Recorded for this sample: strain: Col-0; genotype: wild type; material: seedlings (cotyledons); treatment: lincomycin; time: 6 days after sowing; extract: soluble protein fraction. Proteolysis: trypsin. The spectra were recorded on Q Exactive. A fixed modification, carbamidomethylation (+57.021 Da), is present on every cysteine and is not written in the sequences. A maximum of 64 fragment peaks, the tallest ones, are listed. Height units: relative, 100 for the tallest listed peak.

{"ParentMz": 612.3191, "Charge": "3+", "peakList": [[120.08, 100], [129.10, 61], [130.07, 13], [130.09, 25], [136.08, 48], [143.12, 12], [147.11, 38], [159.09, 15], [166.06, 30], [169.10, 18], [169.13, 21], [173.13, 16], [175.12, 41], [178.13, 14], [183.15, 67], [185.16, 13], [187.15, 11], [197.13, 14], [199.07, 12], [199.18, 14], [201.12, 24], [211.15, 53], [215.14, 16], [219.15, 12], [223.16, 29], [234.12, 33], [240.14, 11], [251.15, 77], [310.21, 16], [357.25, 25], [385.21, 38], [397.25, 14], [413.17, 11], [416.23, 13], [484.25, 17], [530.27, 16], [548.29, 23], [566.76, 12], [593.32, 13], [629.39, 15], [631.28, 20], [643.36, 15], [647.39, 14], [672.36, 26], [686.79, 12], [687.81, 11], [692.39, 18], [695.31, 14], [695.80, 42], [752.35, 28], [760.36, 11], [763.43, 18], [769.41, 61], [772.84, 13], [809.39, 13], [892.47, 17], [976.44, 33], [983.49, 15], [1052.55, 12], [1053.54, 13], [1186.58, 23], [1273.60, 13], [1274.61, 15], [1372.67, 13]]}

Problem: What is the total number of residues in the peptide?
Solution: It contains 17 residues.

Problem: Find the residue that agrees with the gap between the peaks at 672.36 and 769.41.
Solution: Gap of 97.05 observed, consistent with residue mass 97.05 for proline (P).

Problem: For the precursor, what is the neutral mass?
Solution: Neutral mass: 1833.935 Da; formula: (m/z − 1.00728) × 3.

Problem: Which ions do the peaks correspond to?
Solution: y1 (147.11) | y3 (357.25) | y6 (672.36) | y7 (769.41) | y7++ (385.21) | b5 (593.32) | b6 (692.39) | b7 (763.43) | b8 (892.47) | y1-NH3 (130.09) | a2 (129.10) | int. PGEE (413.17) | immonium W (159.09)

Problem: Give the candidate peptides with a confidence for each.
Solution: GVLHWVAESSPGEEPIK
Match probability: 99%

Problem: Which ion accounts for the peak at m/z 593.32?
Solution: You are looking at b5 at m/z 593.32, which corresponds to the first 5 residues (GVLHW), charge 1+.

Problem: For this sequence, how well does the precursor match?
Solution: m/z (calc) = 612.3160; error = +5.1 ppm.

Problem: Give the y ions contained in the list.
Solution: y1, y3, y6 and y7.

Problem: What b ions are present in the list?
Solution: b5, b6, b7 and b8.